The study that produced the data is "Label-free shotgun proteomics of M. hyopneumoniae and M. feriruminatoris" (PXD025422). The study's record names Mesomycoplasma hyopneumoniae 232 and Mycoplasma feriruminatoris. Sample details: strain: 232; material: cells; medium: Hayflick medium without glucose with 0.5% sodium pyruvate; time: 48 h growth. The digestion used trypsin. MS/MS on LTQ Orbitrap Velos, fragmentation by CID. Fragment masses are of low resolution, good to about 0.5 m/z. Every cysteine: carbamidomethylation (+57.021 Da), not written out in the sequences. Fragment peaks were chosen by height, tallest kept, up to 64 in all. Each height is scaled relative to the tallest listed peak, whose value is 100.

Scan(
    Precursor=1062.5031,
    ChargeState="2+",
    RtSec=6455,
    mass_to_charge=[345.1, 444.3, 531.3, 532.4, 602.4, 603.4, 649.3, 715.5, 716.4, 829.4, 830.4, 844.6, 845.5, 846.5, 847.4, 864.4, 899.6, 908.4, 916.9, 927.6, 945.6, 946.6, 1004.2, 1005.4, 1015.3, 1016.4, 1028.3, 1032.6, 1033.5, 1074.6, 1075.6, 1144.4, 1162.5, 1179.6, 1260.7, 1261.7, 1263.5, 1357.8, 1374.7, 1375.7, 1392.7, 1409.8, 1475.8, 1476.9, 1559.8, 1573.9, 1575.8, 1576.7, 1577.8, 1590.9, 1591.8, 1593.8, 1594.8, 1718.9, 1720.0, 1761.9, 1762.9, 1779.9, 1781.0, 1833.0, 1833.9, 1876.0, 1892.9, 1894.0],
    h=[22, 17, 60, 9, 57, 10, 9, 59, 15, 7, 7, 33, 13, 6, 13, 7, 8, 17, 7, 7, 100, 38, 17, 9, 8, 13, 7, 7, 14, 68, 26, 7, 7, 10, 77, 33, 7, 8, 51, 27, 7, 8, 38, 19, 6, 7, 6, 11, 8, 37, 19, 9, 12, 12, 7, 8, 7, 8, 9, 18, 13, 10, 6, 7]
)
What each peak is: 345.1 [y3 +LGR], 444.3 [y4 +V], 531.3 [y5 +S], 602.4 [y6 +A], 715.5 [y7 +L], 844.6 [y8 +E], 945.6 [y9 +T], 1074.6 [y10 +E], 1260.7 [y11 +W], 1374.7 [y12 +N], 1475.8 [y13 +T], 1590.9 [y14 +D], 1718.9 [y15 +Q], 1833.0 [y16 +N], 916.9 [y16(2+)], 649.3 [b5], 864.4 [b7 +TN], 1179.6 [b9 +WE], 1409.8 [b11 +TE], 1593.8 [b13 +LA], 1779.9 [b15 +SV], 1892.9 [b16 +L], 927.6 [y9-H2O], 1357.8 [y12-NH3], 1573.9 [y14-NH3], 847.4 [b7-NH3], 1032.6 [b8-H2O], 1033.5 [b8-NH3], 1162.5 [b9-NH3], 1263.5 [b10-NH3], 1392.7 [b11-NH3], 1575.8 [b13-H2O], 1576.7 [b13-NH3], 1761.9 [b15-H2O], 1876.0 [b16-NH3], 532.4 [y5 13C], 603.4 [y6 13C], 716.4 [y7 13C], 845.5 [y8 13C], 946.6 [y9 13C], 1075.6 [y10 13C], 1261.7 [y11 13C], 1375.7 [y12 13C], 1476.9 [y13 13C], 1577.8 [b13-NH3 13C], 1591.8 [y14 13C], 1720.0 [y15 13C], 1781.0 [b15 13C], 1833.9 [y16 13C], 1894.0 [b16 13C]
Ranking:
1. YQNQDTNWETELASVLGR - 0.99
Modifications: none
Precursor mass error: -0.1 ppm
Matched intensity: 89%
Cleavages seen: 15 of 17
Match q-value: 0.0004
Protein match: P110 membrane protein (p110, Q600G1)
Residues: 1335-1352
Protein's organism: Mesomycoplasma hyopneumoniae
Measured neutral mass: 2122.992 Da